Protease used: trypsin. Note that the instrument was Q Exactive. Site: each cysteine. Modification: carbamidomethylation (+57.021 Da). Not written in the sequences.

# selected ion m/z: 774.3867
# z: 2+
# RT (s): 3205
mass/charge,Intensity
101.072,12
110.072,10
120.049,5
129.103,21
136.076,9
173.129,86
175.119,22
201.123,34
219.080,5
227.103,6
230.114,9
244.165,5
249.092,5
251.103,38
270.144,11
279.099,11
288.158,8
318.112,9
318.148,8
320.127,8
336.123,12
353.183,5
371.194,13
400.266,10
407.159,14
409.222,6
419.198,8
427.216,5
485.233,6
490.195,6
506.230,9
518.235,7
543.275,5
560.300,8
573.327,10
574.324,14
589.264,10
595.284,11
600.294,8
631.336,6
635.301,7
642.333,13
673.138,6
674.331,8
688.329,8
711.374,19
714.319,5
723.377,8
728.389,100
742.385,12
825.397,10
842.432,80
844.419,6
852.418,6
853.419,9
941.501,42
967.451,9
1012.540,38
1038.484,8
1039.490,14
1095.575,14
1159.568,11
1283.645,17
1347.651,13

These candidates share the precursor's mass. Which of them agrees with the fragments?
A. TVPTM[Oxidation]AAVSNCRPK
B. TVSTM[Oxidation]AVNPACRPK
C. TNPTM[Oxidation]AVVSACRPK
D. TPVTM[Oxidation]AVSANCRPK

The peptide is TVSTM[Oxidation]AVNPACRPK (B).

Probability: 0.99
Matched peaks: y_2 = 244.165, y_3 = 400.266, y_4 = 560.300, y_5 = 631.336, y_6 = 728.389, y_7 = 842.432, y_8 = 941.501, y_9 = 1012.540, y_10 = 1159.568, y_12 = 1347.651, y_12 2+ = 674.331, b_2 = 201.123, b_3 = 288.158, y_1-H2O = 129.103, y_4-NH3 = 543.275, y_7-NH3 = 825.397, y_10-CH4SO = 1095.575, y_12-CH4SO 2+ = 642.333, b_3-H2O = 270.144, b_4-H2O = 371.194, b_5-H2O = 518.235, b_6-H2O = 589.264, b_7-H2O = 688.329, a_2 = 173.129, parent-CH4SO 2+ = 742.385, internal M[Oxidation]A = 219.080, internal TM[Oxidation] = 249.092, internal STM[Oxidation]-H2O = 318.112, internal M[Oxidation]AV = 318.148, internal TM[Oxidation]A = 320.127, internal STM[Oxidation] = 336.123, internal STM[Oxidation]A = 407.159, internal TM[Oxidation]AV = 419.198, internal PACR = 485.233